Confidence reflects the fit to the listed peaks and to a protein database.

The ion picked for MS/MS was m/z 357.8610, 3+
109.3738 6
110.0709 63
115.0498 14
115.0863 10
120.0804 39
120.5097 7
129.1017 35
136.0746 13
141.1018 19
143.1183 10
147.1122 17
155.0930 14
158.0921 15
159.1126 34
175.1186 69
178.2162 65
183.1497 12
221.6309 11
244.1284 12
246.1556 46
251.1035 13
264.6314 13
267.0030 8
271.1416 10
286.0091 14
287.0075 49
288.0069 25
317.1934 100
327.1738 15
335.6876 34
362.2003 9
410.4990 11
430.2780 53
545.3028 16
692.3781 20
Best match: HK[GG]FDLAAR
Posterior probability: 99%
Precursor mass error: -0.9 ppm
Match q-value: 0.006
Protein: Probable E3 ubiquitin-protein ligase HERC1 (HERC1, Q15751)
Organism: Homo sapiens
Observed mass: 1070.561 Da
Residues the ladder does not order: H1-K2
Explained peaks: 317.19 [y3], 175.12 [y1], 110.07 [immonium H], 430.28 [y4], 246.16 [y2], 120.08 [immonium F], 692.38 [y6], 545.30 [y5], 158.09 [y1-NH3]

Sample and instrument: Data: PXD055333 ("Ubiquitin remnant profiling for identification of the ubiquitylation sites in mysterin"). The sample is from Homo sapiens. Sample conditions: strain: HEK293T; material: cells; genotype: mysterin RING finger and ATPase mutant (H4014N/K2426A/K2775A) overexpression; extract: K-ε-GG ubiquitin remnant peptide enrichment. The peptides result from digestion with trypsin. Spectra were recorded on Orbitrap Fusion Lumos using HCD fragmentation.